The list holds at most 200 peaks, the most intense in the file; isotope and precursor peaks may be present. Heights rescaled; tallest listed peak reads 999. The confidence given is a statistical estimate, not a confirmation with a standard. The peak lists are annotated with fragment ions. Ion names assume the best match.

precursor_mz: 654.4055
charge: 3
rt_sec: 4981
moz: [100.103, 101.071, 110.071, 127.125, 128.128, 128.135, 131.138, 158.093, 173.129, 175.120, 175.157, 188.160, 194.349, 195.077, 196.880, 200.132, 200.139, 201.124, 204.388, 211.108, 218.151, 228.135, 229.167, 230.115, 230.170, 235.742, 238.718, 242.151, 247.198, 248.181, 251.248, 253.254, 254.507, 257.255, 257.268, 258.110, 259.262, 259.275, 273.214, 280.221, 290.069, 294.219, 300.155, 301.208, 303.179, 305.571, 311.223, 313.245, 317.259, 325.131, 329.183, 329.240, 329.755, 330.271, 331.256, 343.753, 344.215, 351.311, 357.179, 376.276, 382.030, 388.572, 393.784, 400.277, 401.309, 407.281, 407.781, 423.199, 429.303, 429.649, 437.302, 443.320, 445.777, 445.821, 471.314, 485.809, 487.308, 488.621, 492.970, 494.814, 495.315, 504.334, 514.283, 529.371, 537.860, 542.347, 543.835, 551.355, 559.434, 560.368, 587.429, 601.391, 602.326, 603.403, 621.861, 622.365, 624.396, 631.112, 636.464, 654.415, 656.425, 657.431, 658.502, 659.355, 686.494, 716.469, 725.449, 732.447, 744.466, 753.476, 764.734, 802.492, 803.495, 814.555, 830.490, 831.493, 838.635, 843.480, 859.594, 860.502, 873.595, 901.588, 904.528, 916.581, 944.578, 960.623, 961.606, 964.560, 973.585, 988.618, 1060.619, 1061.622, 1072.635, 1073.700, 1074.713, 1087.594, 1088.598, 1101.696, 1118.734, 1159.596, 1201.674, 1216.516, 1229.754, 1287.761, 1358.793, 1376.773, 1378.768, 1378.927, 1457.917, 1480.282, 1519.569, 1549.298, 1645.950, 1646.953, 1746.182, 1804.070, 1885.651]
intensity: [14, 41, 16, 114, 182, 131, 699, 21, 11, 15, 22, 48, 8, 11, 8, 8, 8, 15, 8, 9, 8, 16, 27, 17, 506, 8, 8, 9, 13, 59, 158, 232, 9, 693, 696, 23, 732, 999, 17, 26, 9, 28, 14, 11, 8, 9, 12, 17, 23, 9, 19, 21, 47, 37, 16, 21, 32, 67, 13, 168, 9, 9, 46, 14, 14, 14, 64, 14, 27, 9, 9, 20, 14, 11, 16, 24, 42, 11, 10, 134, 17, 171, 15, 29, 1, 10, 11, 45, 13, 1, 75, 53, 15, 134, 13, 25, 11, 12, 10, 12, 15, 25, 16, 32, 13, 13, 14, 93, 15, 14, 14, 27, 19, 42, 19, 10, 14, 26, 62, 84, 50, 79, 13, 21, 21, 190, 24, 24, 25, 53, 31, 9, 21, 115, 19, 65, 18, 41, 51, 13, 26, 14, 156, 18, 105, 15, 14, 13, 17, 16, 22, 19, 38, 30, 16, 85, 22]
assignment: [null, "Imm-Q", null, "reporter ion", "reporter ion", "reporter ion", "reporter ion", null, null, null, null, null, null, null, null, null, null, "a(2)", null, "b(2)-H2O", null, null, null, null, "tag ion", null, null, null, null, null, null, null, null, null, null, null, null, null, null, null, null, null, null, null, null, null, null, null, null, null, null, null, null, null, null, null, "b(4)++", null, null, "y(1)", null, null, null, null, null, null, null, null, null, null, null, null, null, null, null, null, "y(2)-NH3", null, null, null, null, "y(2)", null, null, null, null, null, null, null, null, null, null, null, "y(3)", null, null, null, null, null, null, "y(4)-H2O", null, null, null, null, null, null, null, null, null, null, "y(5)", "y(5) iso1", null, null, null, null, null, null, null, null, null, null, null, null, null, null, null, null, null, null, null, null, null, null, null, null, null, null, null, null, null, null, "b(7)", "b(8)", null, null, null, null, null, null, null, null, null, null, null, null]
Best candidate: DIK[+229.1629]TDK[+229.1629]QAVQK[+229.1629]
Certainty: 80%
Observed mass: 1960.195 Da

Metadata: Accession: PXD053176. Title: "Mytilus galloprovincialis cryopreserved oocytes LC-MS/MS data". The analysed material came from Mytilus galloprovincialis. Conditions of this sample: material: oocytes; multiplexed conditions: seawater control, DMSO 1.5 M, ethylene glycol 1.5 M, each cryoprotectant with flash freezing or monitored slow freezing; fraction: 6. Peptides were generated by digestion with trypsin. For these measurements the instrument was LTQ Orbitrap Elite.